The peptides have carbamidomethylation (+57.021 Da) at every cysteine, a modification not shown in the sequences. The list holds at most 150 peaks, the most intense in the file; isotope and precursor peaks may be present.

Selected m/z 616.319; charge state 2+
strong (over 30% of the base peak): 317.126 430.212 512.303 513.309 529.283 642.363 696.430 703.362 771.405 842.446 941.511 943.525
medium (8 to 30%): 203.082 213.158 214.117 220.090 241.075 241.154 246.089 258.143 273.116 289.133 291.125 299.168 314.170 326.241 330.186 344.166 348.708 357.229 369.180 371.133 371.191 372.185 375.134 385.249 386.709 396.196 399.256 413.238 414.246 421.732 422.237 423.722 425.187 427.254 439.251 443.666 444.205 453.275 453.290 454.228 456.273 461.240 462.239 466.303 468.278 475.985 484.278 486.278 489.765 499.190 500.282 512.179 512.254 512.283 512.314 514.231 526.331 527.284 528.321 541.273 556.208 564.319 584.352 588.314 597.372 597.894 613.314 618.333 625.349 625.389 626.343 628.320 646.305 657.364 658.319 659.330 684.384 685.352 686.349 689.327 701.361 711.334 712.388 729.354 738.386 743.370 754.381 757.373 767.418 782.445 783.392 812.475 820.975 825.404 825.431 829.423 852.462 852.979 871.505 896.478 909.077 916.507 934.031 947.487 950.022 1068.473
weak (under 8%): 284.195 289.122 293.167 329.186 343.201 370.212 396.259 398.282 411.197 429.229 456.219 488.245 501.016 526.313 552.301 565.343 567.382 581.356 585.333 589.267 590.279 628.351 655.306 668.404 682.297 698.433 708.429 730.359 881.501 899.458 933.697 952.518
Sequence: NMALVLEAVASN
Match confidence: very strong, 99%
PTMs: none
Formula: C52H90N14O18S
Share of listed intensity explained: 38%
Bond coverage: 9 of 11
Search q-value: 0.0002
Protein match: Small ribosomal subunit protein uS4 (rpsD, B8H053)
Residues whose order the peaks leave open: N1-M2, S11-N12
Peak assignments:
m/z 220.090: y2
m/z 246.089: b2
m/z 258.143: int. VAS
m/z 273.116: y3-H2O
m/z 284.195: int. ALV
m/z 289.133: a3
m/z 291.125: y3
m/z 314.170: int. LEA
m/z 317.126: b3
m/z 326.241: int. LVL
m/z 371.191: int. EAVA
m/z 372.185: y4-H2O
m/z 413.238: int. VLEA
m/z 430.212: b4
m/z 444.205: y5-NH3
m/z 461.240: y5
m/z 512.254: b5-NH3
m/z 529.283: b5
m/z 590.279: y6
m/z 642.363: b6
m/z 685.352: y7-H2O
m/z 686.349: y7-H2O M+1
m/z 703.362: y7
m/z 754.381: b7-NH3
m/z 771.405: b7
m/z 825.431: b8-NH3
m/z 842.446: b8
m/z 941.511: b9

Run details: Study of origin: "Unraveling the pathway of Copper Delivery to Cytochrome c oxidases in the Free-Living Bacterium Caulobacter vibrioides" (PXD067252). The sample was prepared from Caulobacter vibrioides NA1000. The sample: strain: NA1000; material: whole cells. The protein sample was treated with trypsin for digestion. The data come from timsTOF Pro.